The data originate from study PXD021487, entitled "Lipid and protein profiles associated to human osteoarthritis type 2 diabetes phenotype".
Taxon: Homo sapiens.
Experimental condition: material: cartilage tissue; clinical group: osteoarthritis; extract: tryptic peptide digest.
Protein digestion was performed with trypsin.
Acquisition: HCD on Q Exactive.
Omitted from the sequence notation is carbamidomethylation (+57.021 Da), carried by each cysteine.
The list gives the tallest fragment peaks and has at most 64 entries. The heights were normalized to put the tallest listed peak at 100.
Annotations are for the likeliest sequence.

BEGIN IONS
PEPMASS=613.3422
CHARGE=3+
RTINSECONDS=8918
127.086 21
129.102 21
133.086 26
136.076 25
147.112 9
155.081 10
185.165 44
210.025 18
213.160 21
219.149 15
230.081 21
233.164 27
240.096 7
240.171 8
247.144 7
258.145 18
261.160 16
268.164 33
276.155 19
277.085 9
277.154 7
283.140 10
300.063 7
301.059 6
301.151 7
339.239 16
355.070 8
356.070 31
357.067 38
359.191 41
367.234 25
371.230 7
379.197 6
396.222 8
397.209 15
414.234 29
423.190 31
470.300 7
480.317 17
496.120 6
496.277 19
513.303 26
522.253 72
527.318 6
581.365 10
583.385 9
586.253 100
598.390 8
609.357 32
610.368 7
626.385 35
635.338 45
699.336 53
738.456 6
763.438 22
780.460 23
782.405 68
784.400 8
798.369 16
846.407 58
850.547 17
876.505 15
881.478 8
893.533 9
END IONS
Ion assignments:
147.112  y1 +K
276.155  y2 +E
423.190  y3 +M(+15.99)
586.253  y4 +Y
699.336  y5 +L
846.407  y6 +F
213.160  b2 +VL
513.303  b4 +EK(+43.01)
626.385  b5 +L
780.460  b7 +PG
129.102  y1-H2O
258.145  y2-H2O
359.191  y3-CH4SO
522.253  y4-CH4SO
635.338  y5-CH4SO
782.405  y6-CH4SO
881.478  y7-CH4SO
496.277  b4-NH3
609.357  b5-NH3
763.438  b7-NH3
185.165  a2
598.390  a5
127.086  internal PG-CO
155.081  internal PG
219.149  internal VF-CO
233.164  internal FL-CO
247.144  internal VF
261.160  internal FL
268.164  internal LPG
277.085  internal M(+15.99)E
277.154  internal LY
283.140  internal EK(+43.01)-H2O
301.151  internal EK(+43.01)
367.234  internal PGLV
396.222  internal LEK(+43.01)-H2O
414.234  internal LEK(+43.01)
527.318  internal LEK(+43.01)L
136.076  immonium Y
Match: VLEK(+43.01)LPGLVFLYM(+15.99)EK
Confidence: 85%
Could also be: something unlisted (15%)
Modified residues: carbamylation on K4 and oxidation on M13
Monoisotopic mass: 1837.0059 Da
Precursor mass error: -0.6 ppm
Matched intensity: 75%
Bonds covered: 10 of 14
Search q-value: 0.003
Neutral mass: 1837.005 Da